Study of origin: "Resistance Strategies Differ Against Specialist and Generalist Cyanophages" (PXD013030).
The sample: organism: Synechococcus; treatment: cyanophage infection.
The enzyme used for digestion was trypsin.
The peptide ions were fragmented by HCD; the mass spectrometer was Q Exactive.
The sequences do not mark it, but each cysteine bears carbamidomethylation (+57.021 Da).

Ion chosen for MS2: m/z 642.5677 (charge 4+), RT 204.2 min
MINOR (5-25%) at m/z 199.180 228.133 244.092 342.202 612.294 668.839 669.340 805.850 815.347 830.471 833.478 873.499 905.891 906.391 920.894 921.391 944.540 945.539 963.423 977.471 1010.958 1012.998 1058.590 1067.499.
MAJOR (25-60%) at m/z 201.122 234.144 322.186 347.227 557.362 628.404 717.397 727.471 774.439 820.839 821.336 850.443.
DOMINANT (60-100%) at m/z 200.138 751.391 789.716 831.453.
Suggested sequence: SLGGEVAGEDYLPLGNTEVAPIISK, carrying a calcium ion in place of two protons (+37.947 Da) at an undetermined site (0.40)
Neutral mass: 2566.242 Da
Ions assigned: b2 (201.122), int LGG (228.133), y2 (234.144), int GGE (244.092), y3 (347.227), y5 (557.362), int PLGNTE (612.294), y6 (628.404), y7 (727.471), y18++ (977.471), y19++ (1012.998)